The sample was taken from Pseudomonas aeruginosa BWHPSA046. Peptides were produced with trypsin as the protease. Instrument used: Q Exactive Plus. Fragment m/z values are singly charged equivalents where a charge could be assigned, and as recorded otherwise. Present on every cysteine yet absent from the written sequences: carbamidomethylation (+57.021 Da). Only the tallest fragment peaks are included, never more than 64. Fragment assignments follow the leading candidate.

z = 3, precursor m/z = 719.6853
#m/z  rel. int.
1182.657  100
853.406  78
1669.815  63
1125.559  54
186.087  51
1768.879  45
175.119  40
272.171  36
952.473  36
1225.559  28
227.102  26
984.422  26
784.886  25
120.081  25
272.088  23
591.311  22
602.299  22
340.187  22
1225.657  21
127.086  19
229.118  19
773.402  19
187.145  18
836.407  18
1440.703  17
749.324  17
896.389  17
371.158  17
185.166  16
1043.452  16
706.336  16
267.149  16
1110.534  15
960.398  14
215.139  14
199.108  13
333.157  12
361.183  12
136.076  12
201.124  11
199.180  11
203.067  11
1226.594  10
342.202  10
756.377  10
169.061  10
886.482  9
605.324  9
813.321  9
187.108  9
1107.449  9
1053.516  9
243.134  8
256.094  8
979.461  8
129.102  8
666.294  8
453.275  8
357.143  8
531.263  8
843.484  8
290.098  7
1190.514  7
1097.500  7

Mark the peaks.
y1+ +R = 175.119, y3+ +AD = 361.183, y10+ = 1125.559, y13+ +ISN[Deamidated] = 1440.703, y14++ +A = 756.377, y15++ +G = 784.886, y16+ +T = 1669.815, y17+ +V = 1768.879, b2+ +SD = 203.067, b3+ +S = 290.098, b3-H2O+ = 272.088, b4-H2O+ = 371.158, internal PEL = 340.187

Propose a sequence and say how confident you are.
SDSVVTGAISN[Deamidated]GRPELPDADR
Conf.: 0.95

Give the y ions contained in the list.
y1, y3, y10, y13, y14, y15, y16 and y17.

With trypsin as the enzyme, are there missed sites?
There are none.

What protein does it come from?
Dimodular nonribosomal peptide synthase (dhbF_1, A0A2R4KQL0), residues 1302 to 1322; number of other genes with the same peptide: 10.

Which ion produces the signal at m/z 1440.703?
m/z 1440.703 is due to y13+, that is, the last 13 residues (ISNGRPELPDADR), charge 1+.